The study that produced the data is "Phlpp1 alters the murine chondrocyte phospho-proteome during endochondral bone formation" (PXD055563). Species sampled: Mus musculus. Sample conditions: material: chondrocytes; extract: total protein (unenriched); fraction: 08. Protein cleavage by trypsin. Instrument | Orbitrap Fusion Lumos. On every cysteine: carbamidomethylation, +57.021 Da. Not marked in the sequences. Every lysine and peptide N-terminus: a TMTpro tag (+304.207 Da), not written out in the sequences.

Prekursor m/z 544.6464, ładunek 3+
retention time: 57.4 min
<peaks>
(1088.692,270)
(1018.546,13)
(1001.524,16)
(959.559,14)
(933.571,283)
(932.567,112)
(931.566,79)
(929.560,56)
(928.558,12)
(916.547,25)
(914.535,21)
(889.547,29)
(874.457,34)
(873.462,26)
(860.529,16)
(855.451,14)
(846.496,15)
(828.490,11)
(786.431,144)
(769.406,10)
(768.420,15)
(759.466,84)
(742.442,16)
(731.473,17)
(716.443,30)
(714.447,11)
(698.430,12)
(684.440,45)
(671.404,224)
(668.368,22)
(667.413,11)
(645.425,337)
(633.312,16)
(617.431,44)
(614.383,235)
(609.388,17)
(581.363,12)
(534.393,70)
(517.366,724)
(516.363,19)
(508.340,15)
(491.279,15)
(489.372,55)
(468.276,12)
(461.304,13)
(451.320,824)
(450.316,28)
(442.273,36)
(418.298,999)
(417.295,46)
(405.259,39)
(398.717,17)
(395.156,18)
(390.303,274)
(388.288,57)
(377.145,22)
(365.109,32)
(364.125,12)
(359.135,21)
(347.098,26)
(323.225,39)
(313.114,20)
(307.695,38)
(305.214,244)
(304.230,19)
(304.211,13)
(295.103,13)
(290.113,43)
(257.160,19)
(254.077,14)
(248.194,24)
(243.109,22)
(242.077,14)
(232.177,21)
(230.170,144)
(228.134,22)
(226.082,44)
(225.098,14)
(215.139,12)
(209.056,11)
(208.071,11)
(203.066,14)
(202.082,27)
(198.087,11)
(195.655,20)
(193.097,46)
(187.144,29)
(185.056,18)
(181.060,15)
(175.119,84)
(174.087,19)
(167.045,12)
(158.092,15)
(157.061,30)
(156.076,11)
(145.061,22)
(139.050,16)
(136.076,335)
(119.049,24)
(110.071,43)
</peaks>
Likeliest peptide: IVQNSN[Deamidated]GYK
Certainty: 99%
Calculated monoisotopic mass: 1630.9176 Da
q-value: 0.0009
Taxon: Mus musculus
Measured neutral mass: 1630.917 Da
Peak assignments: imm(Y) 136.076, int(NS-CO) 174.087, int(SN[Deamidated]-H2O) 185.056, int(NS) 202.082, int(SN[Deamidated]) 203.066, int(VQ) 228.134, int(QN) 243.109, whole tag 305.214, y2++ 307.695, a1 390.303, b1 418.298, y1 451.320, a2 489.372, b2 517.366, y2 614.383, a3 617.431, b3 645.425, y3 671.404, a4 731.473, b4-NH3 742.442, b4 759.466, y4-H2O 768.420, y4-NH3 769.406, y4 786.431, b5-H2O 828.490, b5 846.496, y5-H2O 855.451, y5 873.462, b7-NH3 1001.524, b7 1018.546